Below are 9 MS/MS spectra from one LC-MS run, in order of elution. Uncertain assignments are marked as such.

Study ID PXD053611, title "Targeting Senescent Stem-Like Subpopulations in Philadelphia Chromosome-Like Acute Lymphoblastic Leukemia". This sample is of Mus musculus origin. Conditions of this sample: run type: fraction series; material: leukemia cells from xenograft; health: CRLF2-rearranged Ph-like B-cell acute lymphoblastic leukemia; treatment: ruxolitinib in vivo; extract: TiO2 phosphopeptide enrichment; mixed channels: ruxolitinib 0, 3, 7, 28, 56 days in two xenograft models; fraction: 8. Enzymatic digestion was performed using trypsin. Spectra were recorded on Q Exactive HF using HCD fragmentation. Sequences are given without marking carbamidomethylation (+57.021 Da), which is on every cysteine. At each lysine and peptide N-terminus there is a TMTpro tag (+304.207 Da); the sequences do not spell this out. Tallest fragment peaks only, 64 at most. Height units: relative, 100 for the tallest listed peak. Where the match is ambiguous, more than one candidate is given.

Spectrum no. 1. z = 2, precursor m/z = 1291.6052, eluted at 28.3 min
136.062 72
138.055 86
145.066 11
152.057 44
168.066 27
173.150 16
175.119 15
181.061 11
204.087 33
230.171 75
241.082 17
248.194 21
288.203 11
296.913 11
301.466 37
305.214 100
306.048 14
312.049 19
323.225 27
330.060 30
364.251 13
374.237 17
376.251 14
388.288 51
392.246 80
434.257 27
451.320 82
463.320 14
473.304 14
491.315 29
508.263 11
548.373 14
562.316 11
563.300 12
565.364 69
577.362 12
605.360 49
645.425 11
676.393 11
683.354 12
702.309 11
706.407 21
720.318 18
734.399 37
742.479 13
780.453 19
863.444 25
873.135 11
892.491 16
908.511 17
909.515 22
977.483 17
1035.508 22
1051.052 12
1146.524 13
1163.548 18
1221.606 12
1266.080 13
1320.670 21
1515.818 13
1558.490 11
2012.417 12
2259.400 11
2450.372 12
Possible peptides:
1) SVNEENGEVS(ph)EDQSQNK via the M+1 peak, probability 99%
Formula: C89[13C]14H168N25[15N]4O45P
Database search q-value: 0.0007
Peak annotations:
m/z 305.214: tag ion
m/z 364.251: a_1
m/z 392.246: b_1
m/z 451.320: y_1
m/z 463.320: a_2
m/z 473.304: b_2-H2O
m/z 491.315: b_2
m/z 565.364: y_2
m/z 577.362: a_3
m/z 605.360: b_3
m/z 676.393: y_3-NH3
m/z 706.407: a_4
m/z 734.399: b_4
m/z 780.453: y_4
m/z 863.444: b_5
m/z 908.511: y_5
m/z 909.515: y_5 isotope
m/z 977.483: b_6
m/z 1146.524: b_8-NH3
m/z 1163.548: b_8
m/z 1221.606: y_8-H3PO4
m/z 1320.670: y_9-H3PO4

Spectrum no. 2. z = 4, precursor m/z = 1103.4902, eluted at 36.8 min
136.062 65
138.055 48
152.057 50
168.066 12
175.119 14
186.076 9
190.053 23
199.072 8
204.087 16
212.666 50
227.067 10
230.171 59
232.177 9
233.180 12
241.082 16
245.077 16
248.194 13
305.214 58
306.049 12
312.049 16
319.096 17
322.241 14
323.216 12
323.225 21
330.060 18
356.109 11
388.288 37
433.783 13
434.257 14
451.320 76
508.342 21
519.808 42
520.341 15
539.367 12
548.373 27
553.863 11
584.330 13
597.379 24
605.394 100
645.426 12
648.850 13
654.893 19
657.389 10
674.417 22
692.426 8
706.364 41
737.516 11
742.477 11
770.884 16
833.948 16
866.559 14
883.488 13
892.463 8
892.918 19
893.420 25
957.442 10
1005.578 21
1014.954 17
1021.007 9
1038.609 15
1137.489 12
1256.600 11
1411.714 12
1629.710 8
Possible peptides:
1) KEGDEEDEEDEDEDEEDENDDSKS(ph)PGK via the M+1 peak, probability 80%
2) KEGDEEDEEDEDEDEEDENDDS(ph)KSPGK via the M+1 peak, probability 15%
Same sequence; the site is what is uncertain.
Taxon: Mus musculus
Peak annotations for the leading candidate:
m/z 305.214: tag ion
m/z 433.783: b_2^2
m/z 451.320: y_1
m/z 508.342: y_2
m/z 519.808: b_4^2
m/z 553.863: y_5-H3PO4^2
m/z 584.330: b_5^2
m/z 597.379: y_6-H3PO4^2
m/z 605.394: y_3
m/z 648.850: b_6^2
m/z 654.893: y_7-H3PO4^2
m/z 674.417: y_4-H3PO4
m/z 706.364: b_7^2
m/z 737.516: b_1
m/z 770.884: b_8^2
m/z 833.948: y_10-H3PO4^2
m/z 866.559: b_2
m/z 892.918: b_10^2
m/z 893.420: b_10^2 isotope
m/z 957.442: b_11^2
m/z 1014.954: b_12^2
m/z 1038.609: b_4
m/z 1411.714: b_7

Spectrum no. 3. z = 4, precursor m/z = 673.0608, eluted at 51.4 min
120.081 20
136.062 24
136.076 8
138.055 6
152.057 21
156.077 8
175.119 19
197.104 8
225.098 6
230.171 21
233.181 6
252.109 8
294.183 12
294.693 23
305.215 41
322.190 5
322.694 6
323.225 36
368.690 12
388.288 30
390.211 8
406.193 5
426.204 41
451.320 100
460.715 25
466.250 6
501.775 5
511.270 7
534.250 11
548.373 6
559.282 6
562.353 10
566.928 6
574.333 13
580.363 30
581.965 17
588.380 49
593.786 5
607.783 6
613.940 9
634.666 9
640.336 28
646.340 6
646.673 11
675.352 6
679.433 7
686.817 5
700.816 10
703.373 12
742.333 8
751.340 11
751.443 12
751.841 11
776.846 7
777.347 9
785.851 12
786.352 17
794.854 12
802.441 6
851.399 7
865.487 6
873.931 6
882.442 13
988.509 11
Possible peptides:
1) CRDDS(ph)FFGETSHNYHK via the M+1 peak, probability 99%
Formula: C101[13C]14H169N28[15N]4O38PS
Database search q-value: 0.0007
Peak annotations:
m/z 120.081: immonium F
m/z 136.076: immonium Y
m/z 294.693: y_2^2
m/z 305.215: tag ion
m/z 368.690: b_3^2
m/z 426.204: b_4^2
m/z 451.320: y_1
m/z 460.715: b_5-H3PO4^2
m/z 501.775: y_5^2
m/z 534.250: b_6-H3PO4^2
m/z 588.380: y_2
m/z 607.783: b_7-H3PO4^2
m/z 700.816: b_9-H3PO4^2
m/z 751.340: b_10-H3PO4^2
m/z 751.443: y_3
m/z 751.841: b_10-H3PO4^2 isotope
m/z 794.854: b_11-H3PO4^2
m/z 851.399: b_4
m/z 865.487: y_4

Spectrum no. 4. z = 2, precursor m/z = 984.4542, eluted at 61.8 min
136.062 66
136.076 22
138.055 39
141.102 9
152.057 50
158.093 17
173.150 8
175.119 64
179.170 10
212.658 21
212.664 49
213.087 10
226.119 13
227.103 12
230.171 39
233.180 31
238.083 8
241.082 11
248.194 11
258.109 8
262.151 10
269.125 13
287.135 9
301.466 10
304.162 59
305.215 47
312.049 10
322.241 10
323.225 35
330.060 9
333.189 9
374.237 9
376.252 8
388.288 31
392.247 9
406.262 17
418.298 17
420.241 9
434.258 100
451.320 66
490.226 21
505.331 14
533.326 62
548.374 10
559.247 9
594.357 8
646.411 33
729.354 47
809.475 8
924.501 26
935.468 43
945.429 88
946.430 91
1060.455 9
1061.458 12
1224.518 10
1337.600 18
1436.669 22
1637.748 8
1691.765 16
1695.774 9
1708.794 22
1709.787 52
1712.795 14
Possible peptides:
1) EVLYDSEGLS(ph)ADER via the M+1 peak, probability 95%
Formula: C74[13C]7H129N18[15N]2O34P
Taxon: Mus musculus
Peak annotations:
m/z 136.076: immonium Y
m/z 158.093: y_1-NH3
m/z 175.119: y_1
m/z 287.135: y_2-NH3
m/z 304.162: y_2
m/z 305.215: tag ion
m/z 406.262: a_1
m/z 434.258: b_1
m/z 490.226: y_4
m/z 505.331: a_2
m/z 533.326: b_2
m/z 559.247: y_5-H3PO4
m/z 646.411: b_3
m/z 729.354: y_7-H3PO4
m/z 809.475: b_4
m/z 924.501: b_5
m/z 945.429: y_9-H3PO4
m/z 946.430: y_9-H3PO4 isotope
m/z 1060.455: y_10-H3PO4
m/z 1061.458: y_10-H3PO4 isotope

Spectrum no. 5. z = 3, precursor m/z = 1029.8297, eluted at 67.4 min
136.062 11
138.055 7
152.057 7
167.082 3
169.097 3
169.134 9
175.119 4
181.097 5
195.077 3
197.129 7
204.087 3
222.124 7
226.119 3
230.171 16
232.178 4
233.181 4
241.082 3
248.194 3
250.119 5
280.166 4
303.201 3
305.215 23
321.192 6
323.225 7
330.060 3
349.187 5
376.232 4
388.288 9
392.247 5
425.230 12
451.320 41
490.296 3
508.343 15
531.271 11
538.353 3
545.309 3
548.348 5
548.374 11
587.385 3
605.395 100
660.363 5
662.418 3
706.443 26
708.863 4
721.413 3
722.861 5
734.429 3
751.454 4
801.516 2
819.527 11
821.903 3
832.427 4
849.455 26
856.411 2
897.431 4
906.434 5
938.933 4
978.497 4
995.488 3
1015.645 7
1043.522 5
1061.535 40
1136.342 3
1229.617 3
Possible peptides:
1) SRWDET(ph)PASQM(ox)GGST(ph)PVLTPGK via the M+1 peak, probability 70%
2) SRWDET(ph)PASQM(ox)GGS(ph)TPVLTPGK via the M+1 peak, probability 25%
Same sequence; the site is what is uncertain.
Taxon: Mus musculus
Peak annotations for the leading candidate:
m/z 169.097: PA internal
m/z 169.134: PV-CO internal
m/z 197.129: PV internal
m/z 303.201: y_3^2
m/z 305.215: tag ion
m/z 392.247: b_1
m/z 425.230: b_4^2
m/z 451.320: y_1
m/z 508.343: y_2
m/z 531.271: b_6-H3PO4^2
m/z 548.348: b_2
m/z 587.385: y_3-H2O
m/z 605.395: y_3
m/z 706.443: y_4
m/z 722.861: b_10-H3PO4^2
m/z 734.429: b_3
m/z 801.516: y_5-H2O
m/z 819.527: y_5
m/z 832.427: b_4-NH3
m/z 849.455: b_4
m/z 978.497: b_5
m/z 1015.645: y_7
m/z 1061.535: b_6-H3PO4
m/z 1229.617: b_8-H3PO4

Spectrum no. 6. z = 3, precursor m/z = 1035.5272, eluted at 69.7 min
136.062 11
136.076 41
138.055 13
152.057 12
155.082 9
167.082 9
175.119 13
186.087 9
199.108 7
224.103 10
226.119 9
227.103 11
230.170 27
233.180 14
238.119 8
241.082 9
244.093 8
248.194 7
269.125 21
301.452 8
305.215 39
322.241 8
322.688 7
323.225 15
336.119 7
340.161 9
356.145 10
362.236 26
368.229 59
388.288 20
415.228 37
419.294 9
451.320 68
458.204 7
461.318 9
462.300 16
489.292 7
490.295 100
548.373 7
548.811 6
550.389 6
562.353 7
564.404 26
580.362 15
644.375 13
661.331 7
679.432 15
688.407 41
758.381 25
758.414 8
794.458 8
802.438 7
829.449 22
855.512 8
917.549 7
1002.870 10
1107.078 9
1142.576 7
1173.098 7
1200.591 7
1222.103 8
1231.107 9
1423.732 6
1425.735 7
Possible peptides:
1) RGTSPRPPEGGLGYS(ph)QLGDDDLK via the M+1 peak, probability 30%
2) RGTS(ph)PRPPEGGLGYSQLGDDDLK via the M+1 peak, probability 15%
3) RGTS(ph)PRPPEGGLGYSQ(deam)LGDDDLK, probability 15%
Peak annotations for the leading candidate:
m/z 136.076: immonium Y
m/z 244.093: EGG internal
m/z 305.215: tag ion
m/z 451.320: y_1
m/z 461.318: b_1
m/z 564.404: y_2
m/z 679.432: y_3
m/z 688.407: b_4-H2O
m/z 794.458: y_4

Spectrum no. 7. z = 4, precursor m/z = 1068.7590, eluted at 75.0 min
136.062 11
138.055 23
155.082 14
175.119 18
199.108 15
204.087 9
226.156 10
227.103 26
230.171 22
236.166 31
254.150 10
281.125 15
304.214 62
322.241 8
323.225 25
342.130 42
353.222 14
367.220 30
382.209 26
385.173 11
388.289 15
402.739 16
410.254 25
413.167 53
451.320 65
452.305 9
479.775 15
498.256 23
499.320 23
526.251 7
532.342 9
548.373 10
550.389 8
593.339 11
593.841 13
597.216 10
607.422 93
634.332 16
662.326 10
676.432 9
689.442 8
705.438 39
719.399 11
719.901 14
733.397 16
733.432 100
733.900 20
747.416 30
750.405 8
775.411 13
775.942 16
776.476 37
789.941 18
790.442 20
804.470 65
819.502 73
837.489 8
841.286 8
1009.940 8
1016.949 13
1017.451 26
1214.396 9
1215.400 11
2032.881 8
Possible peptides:
1) M(ox)LPHAPGVQMQAIPEDAIPEESGDEDEEDPDKR via the M+2 peak, probability 15%
2) M(ox)LPHAPGVQMQ(deam)AIPEDAIPEESGDEDEEDPDKR via the M+1 peak, probability 15%
3) M(ox)LPHAPGVQ(deam)MQAIPEDAIPEESGDEDEEDPDKR via the M+1 peak, probability 10%
Either deamidation, or the instrument picked a heavier isotope.
Peak annotations for the leading candidate:
m/z 175.119: y_1
m/z 254.150: PGV internal
m/z 304.214: y_2^2
m/z 342.130: PED internal
m/z 382.209: PGVQ internal
m/z 410.254: y_4^2
m/z 413.167: PEDA internal
m/z 526.251: PEDAI internal
m/z 607.422: y_2
m/z 819.502: y_4
m/z 1016.949: y_15-H2O^2
m/z 1017.451: y_15-NH3^2
m/z 2032.881: y_15-H2O

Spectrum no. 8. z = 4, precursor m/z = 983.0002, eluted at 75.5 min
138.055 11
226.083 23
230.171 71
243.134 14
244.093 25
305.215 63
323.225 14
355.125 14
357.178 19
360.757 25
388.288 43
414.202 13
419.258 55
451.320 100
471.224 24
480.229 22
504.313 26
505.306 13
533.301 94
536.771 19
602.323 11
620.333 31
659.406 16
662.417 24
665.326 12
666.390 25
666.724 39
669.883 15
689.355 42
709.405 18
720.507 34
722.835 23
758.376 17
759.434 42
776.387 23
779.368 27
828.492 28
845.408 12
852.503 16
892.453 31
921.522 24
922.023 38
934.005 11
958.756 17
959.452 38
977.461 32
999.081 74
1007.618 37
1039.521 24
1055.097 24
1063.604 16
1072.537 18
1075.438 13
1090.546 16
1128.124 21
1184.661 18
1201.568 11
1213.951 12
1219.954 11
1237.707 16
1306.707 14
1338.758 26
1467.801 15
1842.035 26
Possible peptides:
1) NNSS(ph)SSNIENELEEPKETTEGTELRK via the M+1 peak, probability 60%
2) NNSSS(ph)SNIENELEEPKETTEGTELRK via the M+1 peak, probability 20%
3) NNSSSS(ph)NIENELEEPKETTEGTELRK via the M+1 peak, probability 10%
Same sequence; the site is what is uncertain.
Taxon: Mus musculus
Peak annotations for the leading candidate:
m/z 226.083: EN-H2O internal
m/z 243.134: IE internal
m/z 244.093: EN internal
m/z 305.215: tag ion
m/z 357.178: NIE internal
m/z 360.757: y_3^2
m/z 419.258: b_1
m/z 451.320: y_1
m/z 471.224: NIEN internal
m/z 504.313: y_6^2
m/z 505.306: a_2
m/z 533.301: b_2
m/z 602.323: b_3-H2O
m/z 620.333: b_3
m/z 659.406: EPK internal
m/z 666.390: y_12^3
m/z 666.724: y_12^3 isotope
m/z 669.883: y_9^2
m/z 689.355: b_4-H3PO4
m/z 709.405: y_13^3
m/z 720.507: y_3
m/z 776.387: b_5-H3PO4
m/z 977.461: b_7-H3PO4
m/z 999.081: y_12^2
m/z 1007.618: y_6
m/z 1055.097: y_13-NH3^2
m/z 1063.604: y_13^2
m/z 1075.438: b_7
m/z 1090.546: b_8-H3PO4
m/z 1128.124: y_14^2
m/z 1184.661: y_15^2
m/z 1237.707: y_8
m/z 1338.758: y_9
m/z 1467.801: y_10

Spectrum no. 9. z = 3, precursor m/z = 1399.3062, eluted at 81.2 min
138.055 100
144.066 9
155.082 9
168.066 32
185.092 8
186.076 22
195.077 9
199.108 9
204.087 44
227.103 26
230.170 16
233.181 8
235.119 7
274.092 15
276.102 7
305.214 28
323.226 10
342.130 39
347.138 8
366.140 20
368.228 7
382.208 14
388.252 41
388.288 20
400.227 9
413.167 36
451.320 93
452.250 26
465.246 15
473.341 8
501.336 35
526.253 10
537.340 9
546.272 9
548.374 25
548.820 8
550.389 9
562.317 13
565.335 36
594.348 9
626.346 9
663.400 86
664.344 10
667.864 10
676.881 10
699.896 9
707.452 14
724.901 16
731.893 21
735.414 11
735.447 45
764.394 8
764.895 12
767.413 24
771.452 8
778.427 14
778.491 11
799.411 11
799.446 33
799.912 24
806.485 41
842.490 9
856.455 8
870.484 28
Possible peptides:
1) M(ox)LPHAPGVQMQAIPEDAIPEES(ph)GDEDEEDPDK via the M+2 peak, probability 60%
2) M(ox)LPHAPGVQMQ(deam)AIPEDAIPEES(ph)GDEDEEDPDK via the M+1 peak, probability 25%
Either deamidation, or the instrument picked a heavier isotope.
Taxon: Mus musculus
Peak annotations for the leading candidate:
m/z 305.214: tag ion
m/z 342.130: PED internal
m/z 382.208: PGVQ internal
m/z 400.227: b_4^2
m/z 413.167: PEDA internal
m/z 451.320: y_1
m/z 452.250: b_1
m/z 501.336: b_2-CH4SO
m/z 526.253: PEDAI internal
m/z 537.340: a_2
m/z 562.317: b_8^2
m/z 565.335: b_2
m/z 626.346: b_9^2
m/z 663.400: y_3
m/z 735.447: b_4-CH4SO
m/z 771.452: a_4
m/z 778.427: y_4
m/z 799.446: b_4
m/z 806.485: b_5-CH4SO
m/z 842.490: a_5
m/z 870.484: b_5